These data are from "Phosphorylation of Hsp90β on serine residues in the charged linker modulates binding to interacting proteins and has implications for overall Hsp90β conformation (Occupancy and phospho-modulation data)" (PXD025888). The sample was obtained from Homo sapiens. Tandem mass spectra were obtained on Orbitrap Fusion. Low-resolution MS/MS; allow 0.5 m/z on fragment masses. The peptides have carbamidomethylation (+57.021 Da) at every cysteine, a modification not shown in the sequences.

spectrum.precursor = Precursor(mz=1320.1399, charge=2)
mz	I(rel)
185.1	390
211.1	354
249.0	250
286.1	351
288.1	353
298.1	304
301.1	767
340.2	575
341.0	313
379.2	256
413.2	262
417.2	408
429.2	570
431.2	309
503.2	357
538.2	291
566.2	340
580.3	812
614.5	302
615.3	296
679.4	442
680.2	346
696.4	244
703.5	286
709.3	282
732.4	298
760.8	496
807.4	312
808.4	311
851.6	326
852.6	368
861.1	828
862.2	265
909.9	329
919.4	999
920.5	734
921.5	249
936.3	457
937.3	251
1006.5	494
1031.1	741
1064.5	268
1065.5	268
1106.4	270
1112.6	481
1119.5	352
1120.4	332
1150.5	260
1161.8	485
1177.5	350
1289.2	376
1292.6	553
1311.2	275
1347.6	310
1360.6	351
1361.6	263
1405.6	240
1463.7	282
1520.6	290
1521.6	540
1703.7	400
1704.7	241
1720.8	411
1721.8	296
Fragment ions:
| m/z | ion |
|---|---|
| 286.1 | y2 |
| 417.2 | y3 |
| 580.3 | y4 |
| 709.3 | y5 |
| 919.4 | y7 |
| 1006.5 | y8 |
| 1119.5 | y9 |
| 1347.6 | y11 |
| 1703.7 | y14 |
| 852.6 | y14++ |
| 1106.4 | y18++ |
| 301.1 | b2 |
| 429.2 | b3 |
| 566.2 | b4 |
| 679.4 | b5 |
| 807.4 | b6 |
| 936.3 | b7 |
| 1064.5 | b8 |
| 1177.5 | b9 |
| 1292.6 | b10 |
| 1405.6 | b11 |
| 703.5 | b11++ |
| 760.8 | b12++ |
| 1720.8 | b14 |
| 861.1 | b14++ |
| 538.2 | a4 |
| 1311.2 | p-H2O++ |
| 920.5 | y7 isotope |
| 937.3 | b7 isotope |
| 1704.7 | y14 isotope |
| 1721.8 | b14 isotope |
Best candidate: YHQHLQEQLDLDLSPLEYMMK(+8.01) (confidence 99%)
Theoretical neutral mass: 2638.2651 Da; Mass error: +0.1 ppm; Cleavages seen: 17 of 20; From protein: ATP-binding cassette sub-family F member 2 (ABCF2, Q9UG63)